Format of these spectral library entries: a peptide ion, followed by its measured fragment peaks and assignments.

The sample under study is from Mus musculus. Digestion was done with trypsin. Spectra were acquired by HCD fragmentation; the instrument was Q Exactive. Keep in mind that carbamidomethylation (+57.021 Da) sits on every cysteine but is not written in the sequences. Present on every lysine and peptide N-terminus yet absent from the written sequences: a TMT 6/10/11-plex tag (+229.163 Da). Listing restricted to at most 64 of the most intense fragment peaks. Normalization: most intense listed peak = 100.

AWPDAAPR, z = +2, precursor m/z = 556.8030
• 101.071 — 12
• 102.055 — 11
• 110.071 — 50
• 112.087 — 9 imm(R-NH3)
• 115.087 — 10
• 120.081 — 32
• 133.043 — 7
• 136.076 — 20
• 140.082 — 10
• 155.118 — 6
• 158.092 — 10 y1-NH3
• 159.092 — 8 imm(W)
• 172.071 — 9
• 173.128 — 15
• 173.150 — 8
• 175.119 — 32 y1
• 176.159 — 6
• 186.091 — 7
• 212.139 — 8
• 213.087 — 7
• 230.129 — 33
• 230.170 — 100 whole tag
• 231.112 — 32
• 248.139 — 24
• 248.180 — 45
• 255.145 — 50 y2-NH3
• 258.123 — 14
• 259.107 — 12
• 272.171 — 14 y2
• 273.212 — 18 a1
• 276.134 — 12
• 284.124 — 8 internal-PDA
• 301.207 — 41 b1
• 337.487 — 6
• 345.155 — 13
• 346.139 — 7
• 363.165 — 7
• 372.215 — 8
• 376.275 — 66
• 413.218 — 6
• 414.245 — 77 y4
• 454.277 — 11
• 458.278 — 10
• 459.289 — 10 a2
• 487.284 — 24 b2
• 505.317 — 9
• 536.306 — 37
• 539.339 — 12
• 585.355 — 7
• 626.325 — 10 y6
• 637.353 — 61
• 659.793 — 7
• 661.411 — 6
• 699.365 — 42 b4
• 750.437 — 12
• 770.402 — 17 b5
• 812.402 — 8 y7
• 837.469 — 26
• 841.437 — 8 b6
• 954.477 — 9
• 955.476 — 16
• 957.487 — 9
• 958.484 — 9
• 1030.588 — 7
Certainty: 99%

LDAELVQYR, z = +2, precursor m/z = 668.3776
• 101.071 — 12 imm(Q)
• 102.055 — 9 imm(E)
• 110.071 — 42
• 112.087 — 8 imm(R-NH3)
• 115.087 — 6
• 116.071 — 7
• 120.081 — 11
• 133.043 — 5
• 136.075 — 29 imm(Y)
• 156.076 — 4
• 158.092 — 22 y1-NH3
• 159.091 — 6
• 169.133 — 5
• 173.149 — 6
• 175.119 — 44 y1
• 176.159 — 6
• 186.153 — 7
• 188.159 — 10
• 206.092 — 7
• 228.134 — 5 internal-VQ
• 230.170 — 100 whole tag
• 247.107 — 5
• 248.180 — 32
• 314.170 — 5 internal-AEL
• 315.259 — 18 a1
• 316.114 — 7 internal-DAE
• 321.155 — 12 y2-NH3
• 326.097 — 4
• 338.182 — 7 y2
• 343.253 — 20 b1
• 345.196 — 6
• 376.275 — 27
• 429.197 — 7 internal-DAEL
• 431.203 — 5
• 432.187 — 4
• 442.322 — 9
• 449.213 — 5 y3-NH3
• 458.280 — 32 b2
• 460.223 — 5
• 466.239 — 4 y3
• 473.328 — 7
• 482.260 — 8
• 528.265 — 4
• 529.317 — 9 b3
• 555.406 — 8
• 565.307 — 4 y4
• 630.366 — 6 a4
• 658.359 — 50 b4
• 678.391 — 18 y5
• 725.403 — 6
• 743.449 — 6 a5
• 771.443 — 48 b5
• 807.439 — 5 y6
• 808.459 — 4
• 870.511 — 19 b6
• 878.471 — 42 y7
• 993.498 — 16 y8
• 998.571 — 8 b7
• 1106.581 — 8
• 1163.604 — 4
• 1177.618 — 13
• 1178.617 — 31
• 1180.625 — 14
• 1181.624 — 20
Certainty: 99%